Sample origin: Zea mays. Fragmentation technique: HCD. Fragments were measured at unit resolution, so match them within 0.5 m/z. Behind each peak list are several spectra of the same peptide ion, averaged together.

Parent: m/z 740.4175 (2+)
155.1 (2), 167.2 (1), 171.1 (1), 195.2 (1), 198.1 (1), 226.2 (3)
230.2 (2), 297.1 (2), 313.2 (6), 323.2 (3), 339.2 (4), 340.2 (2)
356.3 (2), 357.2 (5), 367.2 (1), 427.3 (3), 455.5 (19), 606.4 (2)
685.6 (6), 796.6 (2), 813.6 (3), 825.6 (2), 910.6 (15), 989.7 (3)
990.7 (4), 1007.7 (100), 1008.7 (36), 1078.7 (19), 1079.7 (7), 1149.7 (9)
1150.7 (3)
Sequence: ATGTAAPPQGLLGLGR - very likely, 90%
Mods: none
Chemical formula: C64H110N20O20
Calculated mass: 1478.8205 Da
Matched intensity: 84%
Cleavages seen: 6 of 15
Order taken from the database: A1-G3, G10-R16
Peak labels: 230.2 = b3; 313.2 = b4-H2O; 455.5 = b6-H2O or y9^2; 685.6 = y7; 813.6 = y8; 910.6 = y9; 989.7 = y10-H2O; 990.7 = y10-NH3; 1007.7 = y10; 1008.7 = y10+i; 1078.7 = y11 or b12; 1149.7 = y12; 1150.7 = y12+i